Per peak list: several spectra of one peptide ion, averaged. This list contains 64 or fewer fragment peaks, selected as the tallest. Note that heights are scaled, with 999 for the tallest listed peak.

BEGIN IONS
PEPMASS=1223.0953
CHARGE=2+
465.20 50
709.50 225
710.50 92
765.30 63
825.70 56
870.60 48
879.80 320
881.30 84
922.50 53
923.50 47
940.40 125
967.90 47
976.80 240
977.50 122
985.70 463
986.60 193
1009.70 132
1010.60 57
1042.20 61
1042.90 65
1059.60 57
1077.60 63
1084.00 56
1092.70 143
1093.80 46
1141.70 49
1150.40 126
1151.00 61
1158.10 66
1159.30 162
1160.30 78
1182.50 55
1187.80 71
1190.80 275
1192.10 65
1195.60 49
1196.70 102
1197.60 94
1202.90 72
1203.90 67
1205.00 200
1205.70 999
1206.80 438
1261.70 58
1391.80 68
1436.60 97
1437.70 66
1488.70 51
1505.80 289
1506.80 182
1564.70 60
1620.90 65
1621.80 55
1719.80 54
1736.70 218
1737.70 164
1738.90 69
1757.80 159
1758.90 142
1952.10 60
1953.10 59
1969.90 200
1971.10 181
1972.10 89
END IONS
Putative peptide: NFTIPDHDNWPVGAGDSSFIKK [near certain]
PTMs: none; Calculated mass: 2444.1761 Da; Bond coverage: 11 of 21; From protein: Peroxisomal trans-2-enoyl-CoA reductase (Pecr, Q9WVK3); Organism: Rattus norvegicus; Order taken from the database: N1-F2, P5-D6, P11-V12, G13-A14, G15-D16, S17-K22
Fragment assignments: 709.50 is y6, 881.30 is y8, 1009.70 is y10, 1205.70 is y12, 1391.80 is y13, 1505.80 is y14, 1620.90 is y15, 1757.80 is y16, 879.80 is y16++, 1969.90 is y18, 985.70 is y18++, 1042.20 is y19++, 1092.70 is y20++, 940.40 is b8, 1436.60 is b12, 1564.70 is b14, 1736.70 is b16, 1488.70 is y14-NH3, 870.60 is y16-H2O++, 922.50 is b8-H2O, 1719.80 is b16-NH3, 710.50 is y6 isotope, 1010.60 is y10 isotope, 1206.80 is y12 isotope, 1437.70 is b12 isotope, 1506.80 is y14 isotope, 1737.70 is b16 isotope, 1758.90 is y16 isotope, 1971.10 is y18 isotope

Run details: Organism of origin: Rattus norvegicus. The fragments were produced by CID. Fragments were measured at unit resolution, so match them within 0.5 m/z.